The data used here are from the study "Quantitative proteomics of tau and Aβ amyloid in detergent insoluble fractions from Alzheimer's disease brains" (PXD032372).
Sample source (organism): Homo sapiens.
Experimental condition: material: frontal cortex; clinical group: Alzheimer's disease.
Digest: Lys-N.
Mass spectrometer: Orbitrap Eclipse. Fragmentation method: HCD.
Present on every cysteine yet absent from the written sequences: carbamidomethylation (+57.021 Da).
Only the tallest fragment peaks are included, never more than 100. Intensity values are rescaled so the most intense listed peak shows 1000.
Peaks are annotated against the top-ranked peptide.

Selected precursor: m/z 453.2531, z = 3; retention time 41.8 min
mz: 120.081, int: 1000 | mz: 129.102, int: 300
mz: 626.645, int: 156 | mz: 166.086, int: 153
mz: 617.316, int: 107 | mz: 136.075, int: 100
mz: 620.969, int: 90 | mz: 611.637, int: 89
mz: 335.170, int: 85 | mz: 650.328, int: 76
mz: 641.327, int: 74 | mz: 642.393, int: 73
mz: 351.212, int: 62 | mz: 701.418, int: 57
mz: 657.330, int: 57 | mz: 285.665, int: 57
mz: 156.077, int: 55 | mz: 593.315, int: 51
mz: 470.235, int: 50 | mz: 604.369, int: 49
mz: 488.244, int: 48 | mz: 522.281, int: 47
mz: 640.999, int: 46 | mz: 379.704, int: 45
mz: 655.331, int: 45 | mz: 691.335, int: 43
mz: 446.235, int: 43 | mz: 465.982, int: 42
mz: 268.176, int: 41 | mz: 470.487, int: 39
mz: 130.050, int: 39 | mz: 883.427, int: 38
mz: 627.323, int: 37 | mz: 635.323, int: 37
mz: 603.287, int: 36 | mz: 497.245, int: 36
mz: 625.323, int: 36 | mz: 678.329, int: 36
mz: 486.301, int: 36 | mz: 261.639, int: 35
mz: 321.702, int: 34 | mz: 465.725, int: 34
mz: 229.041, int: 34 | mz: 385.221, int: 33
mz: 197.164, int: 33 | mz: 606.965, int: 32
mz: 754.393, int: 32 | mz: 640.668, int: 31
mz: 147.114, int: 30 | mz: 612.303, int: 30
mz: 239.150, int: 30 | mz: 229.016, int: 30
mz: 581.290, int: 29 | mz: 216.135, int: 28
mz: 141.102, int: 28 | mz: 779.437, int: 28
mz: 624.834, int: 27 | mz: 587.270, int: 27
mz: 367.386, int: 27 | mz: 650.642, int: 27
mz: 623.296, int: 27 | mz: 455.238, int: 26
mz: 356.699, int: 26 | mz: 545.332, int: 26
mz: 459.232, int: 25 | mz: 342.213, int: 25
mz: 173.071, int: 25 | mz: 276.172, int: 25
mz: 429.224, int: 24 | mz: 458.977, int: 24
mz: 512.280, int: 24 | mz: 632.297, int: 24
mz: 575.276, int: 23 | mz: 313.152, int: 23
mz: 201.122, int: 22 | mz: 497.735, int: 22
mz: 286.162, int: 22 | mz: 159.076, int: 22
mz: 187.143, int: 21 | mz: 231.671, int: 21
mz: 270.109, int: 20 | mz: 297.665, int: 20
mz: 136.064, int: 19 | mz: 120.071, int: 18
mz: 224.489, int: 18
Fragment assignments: [(147.114, "y_1 +K"), (604.369, "y_5"), (701.418, "y_6 +P"), (351.212, "y_6^2+"), (429.224, "b_3 +KNW"), (657.330, "b_5 +LD"), (754.393, "b_6 +P"), (129.102, "y_1-H2O"), (342.213, "y_6-H2O^2+")]
Sequence: KNWLDPSKEIK, probability 85%
Precursor mass error: -2.0 ppm
Bonds covered: 4 of 10
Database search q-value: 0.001
Order not shown by the fragments: K1-W3, L4-D5, S7-I10